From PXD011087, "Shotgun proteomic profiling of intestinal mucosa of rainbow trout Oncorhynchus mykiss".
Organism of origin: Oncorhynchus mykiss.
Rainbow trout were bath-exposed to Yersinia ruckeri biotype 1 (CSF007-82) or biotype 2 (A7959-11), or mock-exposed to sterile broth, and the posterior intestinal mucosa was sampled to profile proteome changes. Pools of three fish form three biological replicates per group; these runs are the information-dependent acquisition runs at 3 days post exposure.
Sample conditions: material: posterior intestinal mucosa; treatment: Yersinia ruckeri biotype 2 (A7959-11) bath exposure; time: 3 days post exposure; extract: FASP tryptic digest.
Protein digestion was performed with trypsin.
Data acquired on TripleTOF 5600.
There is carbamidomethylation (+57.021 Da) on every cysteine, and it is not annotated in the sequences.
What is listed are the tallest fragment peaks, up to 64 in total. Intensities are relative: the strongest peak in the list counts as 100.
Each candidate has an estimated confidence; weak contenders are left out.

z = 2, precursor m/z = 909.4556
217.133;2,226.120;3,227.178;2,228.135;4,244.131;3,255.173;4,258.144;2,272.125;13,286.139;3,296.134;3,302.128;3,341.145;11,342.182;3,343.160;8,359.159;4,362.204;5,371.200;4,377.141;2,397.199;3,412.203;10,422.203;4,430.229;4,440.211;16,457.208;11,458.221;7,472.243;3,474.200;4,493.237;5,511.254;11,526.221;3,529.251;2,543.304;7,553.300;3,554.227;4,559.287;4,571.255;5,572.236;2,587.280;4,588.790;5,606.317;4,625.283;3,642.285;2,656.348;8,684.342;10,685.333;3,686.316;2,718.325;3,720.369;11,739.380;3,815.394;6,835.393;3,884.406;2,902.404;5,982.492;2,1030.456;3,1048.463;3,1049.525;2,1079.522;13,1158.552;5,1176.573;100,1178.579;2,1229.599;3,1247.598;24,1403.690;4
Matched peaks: 362.204 is y3 +SQK | 493.237 is y4 +M | 606.317 is y5 +I | 720.369 is y6 +N | 835.393 is y7 +D | 1079.522 is y9 +PF | 1176.573 is y10 +P | 588.790 is y10 2+ | 1247.598 is y11 +A | 1403.690 is y13 +GV | 472.243 is b5 | 258.144 is y2-NH3 | 1158.552 is y10-H2O | 1229.599 is y11-H2O | 553.300 is b6-H2O | 228.135 is internal NI | 272.125 is internal VDG | 342.182 is internal PPF | 343.160 is internal DNI | 457.208 is internal PPFD | 474.200 is internal PFDN | 587.280 is internal PFDNI | 718.325 is internal PFDNIM
Likeliest peptide: ISVDGVAPPFDNIMSQK - 99%
Calculated mass: 1816.9029 Da
Mass error: -3.5 ppm
Explained intensity: 57%
Cleavages seen: 10 of 16
Order not fixed by the main ion series: I1-D4, P9-F10, S15-K17